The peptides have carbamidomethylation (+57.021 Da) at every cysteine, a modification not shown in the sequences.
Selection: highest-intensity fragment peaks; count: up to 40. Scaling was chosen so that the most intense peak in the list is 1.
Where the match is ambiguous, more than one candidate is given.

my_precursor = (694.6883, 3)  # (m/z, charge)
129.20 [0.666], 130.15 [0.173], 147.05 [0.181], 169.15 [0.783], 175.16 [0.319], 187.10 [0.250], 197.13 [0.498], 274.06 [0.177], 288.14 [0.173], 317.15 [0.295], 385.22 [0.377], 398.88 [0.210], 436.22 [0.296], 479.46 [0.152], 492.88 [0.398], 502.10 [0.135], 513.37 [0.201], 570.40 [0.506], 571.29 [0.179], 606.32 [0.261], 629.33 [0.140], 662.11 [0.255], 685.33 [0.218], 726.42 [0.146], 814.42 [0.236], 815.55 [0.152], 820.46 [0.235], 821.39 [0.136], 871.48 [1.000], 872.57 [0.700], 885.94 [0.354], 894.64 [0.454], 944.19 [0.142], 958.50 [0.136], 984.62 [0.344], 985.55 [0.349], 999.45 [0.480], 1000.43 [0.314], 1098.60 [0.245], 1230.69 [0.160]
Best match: KYTDAFSADVLGEDGKPLR (secure)
Mods: none
Theoretical neutral mass: 2081.0429 Da
Measured neutral mass: 2081.043 Da
Order taken from the database: K1-Y2, D4-A5, S7-D9
Matched peaks: 871.48 y8, 872.57 y8 M+1, 570.40 y5, 197.13 b3++, 999.45 b9, 492.88 y9++, 385.22 y3, 984.62 y9, 175.16 y1, 1000.43 b9 M+1, 436.22 y8++, 606.32 b11++, 1098.60 b10, 814.42 y7, 685.33 y6, 513.37 y4, 147.05 b2++, 571.29 y5 M+1, 288.14 y2, 815.55 y7 M+1, 726.42 b6, 502.10 y14+++

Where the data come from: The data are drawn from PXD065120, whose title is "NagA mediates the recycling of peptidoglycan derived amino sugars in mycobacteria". Sample source (organism): Mycolicibacterium smegmatis. Experimental condition: material: whole cells; medium: Middlebrook 7H9; time: mid-exponential phase (OD600 0.8); genotype: nagA deletion mutant. The proteins were cleaved with trypsin. Which instrument? Orbitrap Fusion. Fragment masses are of low resolution, good to about 0.5 m/z.